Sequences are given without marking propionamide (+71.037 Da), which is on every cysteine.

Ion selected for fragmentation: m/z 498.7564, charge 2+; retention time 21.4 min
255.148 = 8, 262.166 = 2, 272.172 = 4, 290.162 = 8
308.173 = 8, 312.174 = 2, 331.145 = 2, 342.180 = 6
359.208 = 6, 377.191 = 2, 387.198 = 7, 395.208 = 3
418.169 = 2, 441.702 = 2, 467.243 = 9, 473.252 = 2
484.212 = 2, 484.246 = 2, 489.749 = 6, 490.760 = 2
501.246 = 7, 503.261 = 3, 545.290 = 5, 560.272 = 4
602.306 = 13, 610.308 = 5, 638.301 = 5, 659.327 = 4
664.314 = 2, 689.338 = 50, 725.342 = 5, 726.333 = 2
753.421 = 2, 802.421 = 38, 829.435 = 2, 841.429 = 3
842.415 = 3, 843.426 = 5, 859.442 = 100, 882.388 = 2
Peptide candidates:
1) HKTCPSPR: moderate
Measured neutral mass: 995.498 Da
Interpreted peaks:
272.172	y2
359.208	y3
859.442	y7
638.301	b5
725.342	b6
255.148	y2-NH3
342.180	y3-NH3
841.429	y7-H2O
842.415	y7-NH3
489.749	prec-H2O^2
501.246	int(KTCP)

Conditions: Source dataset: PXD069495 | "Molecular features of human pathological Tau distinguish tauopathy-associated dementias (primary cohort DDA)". The material is from Homo sapiens. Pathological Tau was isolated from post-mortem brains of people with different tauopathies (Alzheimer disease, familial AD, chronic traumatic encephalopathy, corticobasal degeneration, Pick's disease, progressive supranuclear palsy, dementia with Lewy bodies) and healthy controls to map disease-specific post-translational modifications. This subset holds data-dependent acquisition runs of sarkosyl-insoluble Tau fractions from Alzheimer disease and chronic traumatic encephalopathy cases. Sample conditions: material: cerebral cortex; clinical group: chronic traumatic encephalopathy; extract: sarkosyl-insoluble fraction. Peptides were produced with trypsin as the protease. Acquisition instrument: timsTOF Pro.